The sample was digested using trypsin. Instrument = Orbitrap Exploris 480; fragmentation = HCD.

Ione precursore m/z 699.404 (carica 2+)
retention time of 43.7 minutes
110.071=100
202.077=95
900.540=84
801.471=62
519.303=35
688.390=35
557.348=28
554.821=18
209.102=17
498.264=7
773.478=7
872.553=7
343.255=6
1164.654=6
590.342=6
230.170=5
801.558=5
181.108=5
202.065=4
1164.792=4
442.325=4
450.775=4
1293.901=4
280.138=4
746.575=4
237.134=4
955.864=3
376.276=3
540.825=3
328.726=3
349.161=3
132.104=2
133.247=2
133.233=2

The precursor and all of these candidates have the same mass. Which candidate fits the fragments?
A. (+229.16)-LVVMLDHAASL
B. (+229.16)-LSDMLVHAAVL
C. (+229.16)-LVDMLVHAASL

C

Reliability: almost certain, 99%
Identified fragments: 132.104 y1; 498.264 y5; 343.255 b1; 442.325 b2; 557.348 b3; 688.390 b4; 801.471 b5; 900.540 b6; 519.303 b7 2+; 554.821 b8 2+; 590.342 b9 2+; 773.478 a5; 181.108 int. HA-CO; 209.102 int. HA; 237.134 int. VH; 280.138 int. HAA; 110.071 imm. H; 230.170 whole tag